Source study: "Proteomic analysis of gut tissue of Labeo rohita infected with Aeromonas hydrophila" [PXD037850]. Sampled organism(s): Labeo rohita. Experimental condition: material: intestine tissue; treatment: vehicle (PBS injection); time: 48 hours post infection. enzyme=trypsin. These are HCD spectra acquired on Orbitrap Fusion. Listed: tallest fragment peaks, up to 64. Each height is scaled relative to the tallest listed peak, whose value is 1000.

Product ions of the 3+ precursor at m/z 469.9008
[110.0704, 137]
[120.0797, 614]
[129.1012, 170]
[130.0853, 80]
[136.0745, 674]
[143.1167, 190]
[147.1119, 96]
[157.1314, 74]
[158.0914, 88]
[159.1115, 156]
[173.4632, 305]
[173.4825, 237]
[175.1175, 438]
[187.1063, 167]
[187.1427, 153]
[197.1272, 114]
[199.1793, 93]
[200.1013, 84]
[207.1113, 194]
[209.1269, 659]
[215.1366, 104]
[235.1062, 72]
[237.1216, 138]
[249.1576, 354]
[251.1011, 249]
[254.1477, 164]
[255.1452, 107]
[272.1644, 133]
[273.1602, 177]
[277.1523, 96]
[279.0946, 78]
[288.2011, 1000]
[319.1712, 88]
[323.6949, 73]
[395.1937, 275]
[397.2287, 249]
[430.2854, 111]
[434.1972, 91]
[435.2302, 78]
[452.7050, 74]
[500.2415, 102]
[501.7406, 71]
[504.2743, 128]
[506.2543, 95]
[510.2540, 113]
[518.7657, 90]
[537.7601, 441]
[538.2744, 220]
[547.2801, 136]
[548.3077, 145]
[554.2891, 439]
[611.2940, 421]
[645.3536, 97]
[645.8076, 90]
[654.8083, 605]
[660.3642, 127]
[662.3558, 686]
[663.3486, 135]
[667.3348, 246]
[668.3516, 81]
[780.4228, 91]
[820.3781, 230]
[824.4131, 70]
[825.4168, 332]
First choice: VSFGLDEDDRVR
ID confidence: 0.99
PTMs: none; Chemical formula: C59H94N18O22; Theoretical neutral mass: 1406.6790 Da; Intensity explained: 29%; Cleavages seen: 8 of 11; Protein match: MICOS complex subunit mic25a (H4Q32_015542, A0ABQ8LFT4); Location: 38-49; Order taken from the database: G4-L5, E7-D8, R10-V11
Peaks accounted for: {"175.12": "y1+", "430.29": "y3+", "273.16": "y4++", "395.19": "y6++", "452.71": "y7++", "537.76": "y9++", "611.29": "y10++", "654.81": "y11++", "187.11": "b2+", "504.27": "b5+", "158.09": "y1-NH3+", "500.24": "y8-H2O++", "645.81": "y11-H2O++", "159.11": "a2+", "120.08": "immonium F"}
Likely interfering peptide: DYLIDGSR [z=2] - b2+ 279.09, y3+ 319.17, y4+ 434.20, y5+ 547.28, y6+ 660.36